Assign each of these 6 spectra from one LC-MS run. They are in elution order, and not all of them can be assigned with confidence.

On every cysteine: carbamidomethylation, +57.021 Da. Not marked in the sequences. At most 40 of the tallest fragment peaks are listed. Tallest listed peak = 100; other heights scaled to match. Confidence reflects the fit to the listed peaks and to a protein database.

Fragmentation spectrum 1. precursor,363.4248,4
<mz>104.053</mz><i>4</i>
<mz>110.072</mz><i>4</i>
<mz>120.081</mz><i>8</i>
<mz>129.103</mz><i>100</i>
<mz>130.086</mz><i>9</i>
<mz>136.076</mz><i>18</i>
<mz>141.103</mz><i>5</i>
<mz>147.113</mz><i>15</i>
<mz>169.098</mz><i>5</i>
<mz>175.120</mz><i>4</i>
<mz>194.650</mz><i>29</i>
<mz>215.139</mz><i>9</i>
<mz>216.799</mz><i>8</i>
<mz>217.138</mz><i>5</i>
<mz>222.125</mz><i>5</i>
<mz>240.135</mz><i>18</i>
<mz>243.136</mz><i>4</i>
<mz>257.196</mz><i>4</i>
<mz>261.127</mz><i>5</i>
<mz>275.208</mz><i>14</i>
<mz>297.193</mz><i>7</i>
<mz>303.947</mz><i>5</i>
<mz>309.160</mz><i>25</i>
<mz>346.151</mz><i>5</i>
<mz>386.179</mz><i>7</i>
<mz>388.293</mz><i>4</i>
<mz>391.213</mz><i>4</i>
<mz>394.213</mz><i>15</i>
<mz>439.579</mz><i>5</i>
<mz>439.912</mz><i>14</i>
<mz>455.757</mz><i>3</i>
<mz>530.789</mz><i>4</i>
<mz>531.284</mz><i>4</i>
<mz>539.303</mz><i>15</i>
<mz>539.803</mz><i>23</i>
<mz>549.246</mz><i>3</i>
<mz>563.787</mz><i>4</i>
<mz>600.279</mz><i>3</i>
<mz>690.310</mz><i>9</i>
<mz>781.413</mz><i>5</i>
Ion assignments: 175.120 y1 +R, 309.160 y6++, 394.213 y8++ +GI, 386.179 b4, 549.246 b5 +Y, 243.136 y4-H2O++, 136.076 imm Y
Top candidate: GRGDYDGIGGRGDR (good)
Molecular formula: C57H91N23O22
Observed mass: 1449.670 Da

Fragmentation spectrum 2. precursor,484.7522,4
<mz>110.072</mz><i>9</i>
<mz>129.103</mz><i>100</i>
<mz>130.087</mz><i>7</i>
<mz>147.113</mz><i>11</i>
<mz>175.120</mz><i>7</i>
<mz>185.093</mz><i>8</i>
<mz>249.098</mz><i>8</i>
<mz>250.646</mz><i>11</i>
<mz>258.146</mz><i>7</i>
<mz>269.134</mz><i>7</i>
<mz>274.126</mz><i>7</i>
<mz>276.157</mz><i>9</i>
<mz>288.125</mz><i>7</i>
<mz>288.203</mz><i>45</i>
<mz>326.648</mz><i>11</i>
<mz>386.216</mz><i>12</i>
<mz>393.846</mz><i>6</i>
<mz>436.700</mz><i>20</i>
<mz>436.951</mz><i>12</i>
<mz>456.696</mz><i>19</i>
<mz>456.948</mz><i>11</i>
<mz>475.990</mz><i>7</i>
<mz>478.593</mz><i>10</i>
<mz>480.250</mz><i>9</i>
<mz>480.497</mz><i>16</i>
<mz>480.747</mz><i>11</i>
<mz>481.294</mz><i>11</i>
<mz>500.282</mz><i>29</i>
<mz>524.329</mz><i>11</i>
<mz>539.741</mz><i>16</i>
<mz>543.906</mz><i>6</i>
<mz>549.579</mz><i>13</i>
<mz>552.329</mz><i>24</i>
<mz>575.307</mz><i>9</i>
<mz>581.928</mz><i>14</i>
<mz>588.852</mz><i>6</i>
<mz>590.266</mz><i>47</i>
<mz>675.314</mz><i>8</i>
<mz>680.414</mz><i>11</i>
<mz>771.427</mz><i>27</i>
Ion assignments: 175.120 y1 +R, 288.203 y2 +I, 500.282 y4 +PD, 250.646 y4++, 249.098 b2-NH3, 480.250 parent-H2O++++, 480.497 parent-NH3++++, 258.146 internal AVS, 110.072 imm H, 480.747 parent-NH3++++ isotope
Top candidate: QHSCPRPAVSSTKPDIR (tentative)
Observed mass: 1934.980 Da

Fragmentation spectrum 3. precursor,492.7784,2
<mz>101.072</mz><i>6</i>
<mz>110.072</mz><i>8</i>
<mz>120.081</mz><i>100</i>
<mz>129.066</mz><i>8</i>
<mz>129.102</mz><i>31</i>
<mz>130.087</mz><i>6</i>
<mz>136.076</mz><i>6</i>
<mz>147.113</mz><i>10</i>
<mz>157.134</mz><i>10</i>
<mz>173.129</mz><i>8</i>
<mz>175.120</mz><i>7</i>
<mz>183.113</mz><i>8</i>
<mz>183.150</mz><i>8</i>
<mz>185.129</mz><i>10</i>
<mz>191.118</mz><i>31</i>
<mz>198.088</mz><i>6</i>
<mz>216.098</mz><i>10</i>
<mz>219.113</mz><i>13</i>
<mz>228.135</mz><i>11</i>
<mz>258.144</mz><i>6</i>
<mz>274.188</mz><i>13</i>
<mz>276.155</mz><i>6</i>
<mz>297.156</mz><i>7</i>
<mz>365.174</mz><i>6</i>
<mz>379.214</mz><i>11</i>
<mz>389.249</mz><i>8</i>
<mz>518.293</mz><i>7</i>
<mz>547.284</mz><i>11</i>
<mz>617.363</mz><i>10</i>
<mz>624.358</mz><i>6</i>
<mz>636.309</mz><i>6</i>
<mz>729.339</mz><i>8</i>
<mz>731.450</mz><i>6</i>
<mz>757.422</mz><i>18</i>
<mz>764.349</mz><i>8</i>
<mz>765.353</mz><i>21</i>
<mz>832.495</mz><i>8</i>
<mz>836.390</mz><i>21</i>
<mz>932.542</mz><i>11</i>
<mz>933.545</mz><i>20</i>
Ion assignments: 175.120 y1 +R, 274.188 y2 +V, 547.284 y5 +SAD, 757.422 y7 +PL, 379.214 y7++, 228.135 b2 +LN
Top candidate: LNPLSADVR (good)
Molecular formula: C42H73N13O14
Observed mass: 983.542 Da
Probably mixed in: AGVNTVTTLVENKK (3+), giving 129.066 b2, 147.113 y1, 389.249 y3, 518.293 y4, 617.363 y5, 932.542 y8

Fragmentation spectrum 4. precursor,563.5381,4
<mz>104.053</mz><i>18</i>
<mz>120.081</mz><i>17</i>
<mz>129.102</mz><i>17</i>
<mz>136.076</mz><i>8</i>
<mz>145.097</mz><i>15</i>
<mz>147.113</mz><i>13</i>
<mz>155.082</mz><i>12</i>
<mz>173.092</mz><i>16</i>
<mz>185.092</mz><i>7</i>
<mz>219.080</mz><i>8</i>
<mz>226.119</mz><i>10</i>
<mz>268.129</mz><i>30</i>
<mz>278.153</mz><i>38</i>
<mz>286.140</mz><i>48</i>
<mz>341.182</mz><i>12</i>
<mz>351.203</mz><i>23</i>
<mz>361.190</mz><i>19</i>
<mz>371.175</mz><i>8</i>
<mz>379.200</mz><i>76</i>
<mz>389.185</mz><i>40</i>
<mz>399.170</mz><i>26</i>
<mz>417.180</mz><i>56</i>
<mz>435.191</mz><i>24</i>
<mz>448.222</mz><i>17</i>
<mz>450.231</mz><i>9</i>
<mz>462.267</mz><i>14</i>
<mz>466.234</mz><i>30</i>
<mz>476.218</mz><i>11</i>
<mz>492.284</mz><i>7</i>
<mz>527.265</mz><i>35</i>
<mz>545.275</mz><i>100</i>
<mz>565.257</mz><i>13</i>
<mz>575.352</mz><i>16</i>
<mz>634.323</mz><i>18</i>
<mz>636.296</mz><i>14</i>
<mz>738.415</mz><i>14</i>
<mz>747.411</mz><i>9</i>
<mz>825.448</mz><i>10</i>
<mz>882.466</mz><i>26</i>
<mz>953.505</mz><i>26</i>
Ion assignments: 104.053 imm M, 120.081 imm F
Top candidate: FCQLHSSGARPPAPAMPGLTR (tentative)
Observed mass: 2250.123 Da
Probably mixed in: ATAGSYISSLR (2+), giving 173.092 b2, 462.267 y4, 575.352 y5, 738.415 y6, 825.448 y7, 882.466 y8, 953.505 y9

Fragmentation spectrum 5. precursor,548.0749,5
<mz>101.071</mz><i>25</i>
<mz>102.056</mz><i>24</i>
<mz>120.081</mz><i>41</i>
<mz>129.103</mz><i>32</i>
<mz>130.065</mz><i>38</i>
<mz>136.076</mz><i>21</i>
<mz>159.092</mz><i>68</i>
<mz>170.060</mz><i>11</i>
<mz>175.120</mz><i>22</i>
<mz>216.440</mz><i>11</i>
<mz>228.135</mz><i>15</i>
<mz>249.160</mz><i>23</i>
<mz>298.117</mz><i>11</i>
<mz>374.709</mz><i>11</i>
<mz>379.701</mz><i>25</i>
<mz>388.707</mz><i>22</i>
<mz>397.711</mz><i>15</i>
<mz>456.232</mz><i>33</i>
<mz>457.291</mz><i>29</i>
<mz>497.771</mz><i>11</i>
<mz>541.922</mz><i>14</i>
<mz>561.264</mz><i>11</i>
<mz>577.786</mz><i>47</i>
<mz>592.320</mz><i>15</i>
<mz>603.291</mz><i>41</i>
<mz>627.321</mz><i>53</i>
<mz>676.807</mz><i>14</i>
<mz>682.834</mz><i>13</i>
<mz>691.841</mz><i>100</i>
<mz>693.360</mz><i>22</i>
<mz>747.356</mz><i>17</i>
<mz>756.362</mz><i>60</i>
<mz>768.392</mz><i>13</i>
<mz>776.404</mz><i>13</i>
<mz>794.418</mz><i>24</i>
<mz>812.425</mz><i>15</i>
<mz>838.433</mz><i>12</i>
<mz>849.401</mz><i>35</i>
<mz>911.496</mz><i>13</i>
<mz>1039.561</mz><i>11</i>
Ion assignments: 175.120 y1 +R, 456.232 y4 +SGH, 838.433 y7 +PWV, 497.771 y8++ +R, 577.786 y9++ +C, 627.321 y10++ +V, 691.841 y11++ +E, 756.362 y12++ +E, 849.401 y13++ +W, 812.425 b7, 911.496 b8 +V, 1039.561 b9 +Q, 682.834 y11-H2O++, 747.356 y12-H2O++, 592.320 b5-H2O, 794.418 b7-H2O, 397.711 b7-H2O++, 102.056 a1, 228.135 internal VQ, 101.071 imm Q, 159.092 imm W
Top candidate: EIRPNTTVQWEEVCRPWVSGHR (firm)
Molecular formula: C119H182N38O35S
Observed mass: 2735.338 Da

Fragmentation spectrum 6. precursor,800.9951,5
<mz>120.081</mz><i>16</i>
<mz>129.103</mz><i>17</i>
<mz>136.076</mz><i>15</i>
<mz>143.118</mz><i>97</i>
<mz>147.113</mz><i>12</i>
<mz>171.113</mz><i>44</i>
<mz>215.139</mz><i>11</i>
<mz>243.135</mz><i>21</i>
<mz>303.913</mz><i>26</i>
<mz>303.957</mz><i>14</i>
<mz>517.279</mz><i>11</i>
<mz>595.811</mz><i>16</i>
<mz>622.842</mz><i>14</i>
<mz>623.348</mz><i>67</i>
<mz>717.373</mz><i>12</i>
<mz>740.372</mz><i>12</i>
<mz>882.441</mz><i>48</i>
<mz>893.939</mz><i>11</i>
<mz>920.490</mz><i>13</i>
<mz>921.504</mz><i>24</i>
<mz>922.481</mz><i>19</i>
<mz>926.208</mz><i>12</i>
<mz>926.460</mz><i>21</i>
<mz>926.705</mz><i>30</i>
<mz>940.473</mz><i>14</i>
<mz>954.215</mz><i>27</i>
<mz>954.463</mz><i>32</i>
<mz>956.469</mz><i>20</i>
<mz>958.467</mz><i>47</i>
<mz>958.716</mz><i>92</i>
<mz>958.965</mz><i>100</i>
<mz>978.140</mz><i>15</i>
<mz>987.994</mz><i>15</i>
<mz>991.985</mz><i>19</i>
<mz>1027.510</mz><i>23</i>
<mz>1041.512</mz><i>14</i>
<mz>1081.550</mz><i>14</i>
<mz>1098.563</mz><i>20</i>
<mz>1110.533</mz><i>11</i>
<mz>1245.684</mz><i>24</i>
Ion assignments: 147.113 y1 +K, 717.373 y12++, 991.985 y17++, 1041.512 y18++ +V, 740.372 y19+++ +H, 882.441 y23+++, 954.463 y25+++ +SE, 978.140 y26+++ +A, 171.113 b2 +AV, 956.469 b8, 129.103 y1-H2O, 243.135 y4-H2O++, 143.118 a2, 120.081 imm F, 136.076 imm Y
Top candidate: AVEEELREIASEPSELHVSYSPDFSTMTHLLENLK (good)
Molecular formula: C175H274N44O61S
Observed mass: 3999.939 Da

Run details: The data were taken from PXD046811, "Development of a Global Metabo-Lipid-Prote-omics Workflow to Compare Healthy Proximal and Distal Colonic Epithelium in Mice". Organism of origin: Mus musculus. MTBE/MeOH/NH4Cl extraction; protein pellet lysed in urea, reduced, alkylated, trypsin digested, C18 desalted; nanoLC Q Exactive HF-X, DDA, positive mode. The sample: genotype: wild type; health: healthy. Enzyme: trypsin. Mass spectrometer: Q Exactive HF-X. Fragmentation method: HCD.